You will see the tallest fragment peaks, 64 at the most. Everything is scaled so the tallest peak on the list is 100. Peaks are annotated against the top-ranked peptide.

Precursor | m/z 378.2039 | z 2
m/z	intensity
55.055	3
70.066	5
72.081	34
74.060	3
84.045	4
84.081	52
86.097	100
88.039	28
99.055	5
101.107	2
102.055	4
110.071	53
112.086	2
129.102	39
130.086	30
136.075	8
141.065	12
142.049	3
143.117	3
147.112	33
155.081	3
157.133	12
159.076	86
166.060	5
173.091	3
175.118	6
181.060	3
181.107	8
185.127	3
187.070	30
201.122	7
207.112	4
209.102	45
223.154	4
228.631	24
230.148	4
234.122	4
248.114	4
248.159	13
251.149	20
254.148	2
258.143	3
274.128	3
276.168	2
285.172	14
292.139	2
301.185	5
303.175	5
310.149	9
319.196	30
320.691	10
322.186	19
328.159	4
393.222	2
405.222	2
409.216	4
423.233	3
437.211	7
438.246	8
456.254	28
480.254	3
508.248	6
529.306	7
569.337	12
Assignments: 147.112 -> y1 | 248.159 -> y2 | 319.196 -> y3 | 456.254 -> y4 | 228.631 -> y4²⁺ | 569.337 -> y5 | 285.172 -> y5²⁺ | 320.691 -> y6²⁺ | 187.070 -> b2 | 437.211 -> b4 | 508.248 -> b5 | 129.102 -> y1-H2O | 130.086 -> y1-NH3 | 230.148 -> y2-H2O | 301.185 -> y3-H2O | 438.246 -> y4-H2O | 276.168 -> y5-H2O²⁺ | 88.039 -> a1 | 159.076 -> a2 | 409.216 -> a4 | 480.254 -> a5 | 155.081 -> int. AT-H2O | 157.133 -> int. AL-CO | 173.091 -> int. AT | 181.107 -> int. HA-CO | 185.127 -> int. AL | 209.102 -> int. HA | 223.154 -> int. LH-CO | 251.149 -> int. LH | 292.139 -> int. HAT-H2O | 310.149 -> int. HAT | 322.186 -> int. ALH | 393.222 -> int. ALHA | 423.233 -> int. LHAT | 74.060 -> imm T | 84.081 -> imm K-NH3 | 86.097 -> imm L/I | 101.107 -> imm K | 110.071 -> imm H
Match: DALHATK
Estimated probability: 99%
Chemical formula: C32H54N10O11
Precursor mass error: -5.4 ppm
Backbone bonds with an ion: 6 of 6
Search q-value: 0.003
Protein match: Chaperonin GroEL (groEL, A0A0K2G9S5)
Residues: 397-403
Neutral mass: 754.393 Da
Residues the ladder does not order: none

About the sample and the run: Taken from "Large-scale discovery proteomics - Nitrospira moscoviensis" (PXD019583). The sample comes from Nitrospira moscoviensis. Experimental condition: run type: fraction series; strain: M-1; genome: NZ_CP011801.1; material: cells; medium: NOB mineral salts medium with nitrite; setting: membrane bioreactor, steady state; extract: soluble protein fraction, high pH reversed-phase fractionated; fraction: high pH fraction 1. Enzyme used for proteolysis: trypsin. Instrument for these spectra: Q Exactive.